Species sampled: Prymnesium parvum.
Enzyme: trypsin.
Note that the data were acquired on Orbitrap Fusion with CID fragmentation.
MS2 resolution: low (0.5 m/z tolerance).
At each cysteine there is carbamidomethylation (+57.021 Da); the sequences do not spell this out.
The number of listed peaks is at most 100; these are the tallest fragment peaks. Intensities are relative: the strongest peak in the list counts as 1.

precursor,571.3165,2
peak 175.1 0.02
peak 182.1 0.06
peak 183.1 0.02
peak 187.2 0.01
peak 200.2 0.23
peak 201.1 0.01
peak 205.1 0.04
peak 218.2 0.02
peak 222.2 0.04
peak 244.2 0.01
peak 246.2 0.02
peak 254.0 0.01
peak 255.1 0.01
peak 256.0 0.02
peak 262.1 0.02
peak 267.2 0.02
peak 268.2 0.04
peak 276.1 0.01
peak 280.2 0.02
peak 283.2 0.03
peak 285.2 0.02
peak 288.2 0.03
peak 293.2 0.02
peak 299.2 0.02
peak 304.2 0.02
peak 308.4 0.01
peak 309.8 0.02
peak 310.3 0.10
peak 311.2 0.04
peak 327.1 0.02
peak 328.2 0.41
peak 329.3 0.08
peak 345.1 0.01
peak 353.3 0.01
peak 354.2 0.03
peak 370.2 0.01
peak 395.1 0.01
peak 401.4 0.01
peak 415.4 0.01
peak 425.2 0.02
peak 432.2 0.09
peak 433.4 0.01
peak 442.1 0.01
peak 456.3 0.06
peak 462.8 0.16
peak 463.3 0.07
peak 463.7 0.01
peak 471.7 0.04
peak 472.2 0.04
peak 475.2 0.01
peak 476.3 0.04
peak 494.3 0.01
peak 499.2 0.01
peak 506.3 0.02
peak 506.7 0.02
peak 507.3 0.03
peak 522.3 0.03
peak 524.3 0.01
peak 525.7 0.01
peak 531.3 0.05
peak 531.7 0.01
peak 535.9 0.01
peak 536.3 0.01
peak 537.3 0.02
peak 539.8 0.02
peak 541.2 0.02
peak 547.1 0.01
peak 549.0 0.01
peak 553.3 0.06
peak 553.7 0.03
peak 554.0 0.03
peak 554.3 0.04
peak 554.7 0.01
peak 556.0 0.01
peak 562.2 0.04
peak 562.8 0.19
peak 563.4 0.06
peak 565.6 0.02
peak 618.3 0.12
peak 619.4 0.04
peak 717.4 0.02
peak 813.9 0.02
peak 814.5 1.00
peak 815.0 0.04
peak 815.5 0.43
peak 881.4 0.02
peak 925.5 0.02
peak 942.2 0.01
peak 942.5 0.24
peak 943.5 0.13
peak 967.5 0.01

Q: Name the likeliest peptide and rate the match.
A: AKQPVSVQER
Posterior probability: 0.99
Not ruled out: none found

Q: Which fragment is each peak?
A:
  432.2 y3
  531.3 y4
  618.3 y5
  717.4 y6
  814.5 y7
  942.5 y8
  471.7 y8++
  200.2 b2
  328.2 b3
  462.8 y8-H2O++
  182.1 b2-H2O
  310.3 b3-H2O
  507.3 b5-NH3
  433.4 y3 M+1
  619.4 y5 M+1
  943.5 y8 M+1

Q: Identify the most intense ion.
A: m/z 814.5 is labelled y7, which refers to the last 7 residues (PVSVQER), charge 1+.

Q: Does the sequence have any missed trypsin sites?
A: The sequence shows 1: after K2.

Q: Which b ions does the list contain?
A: b2 and b3.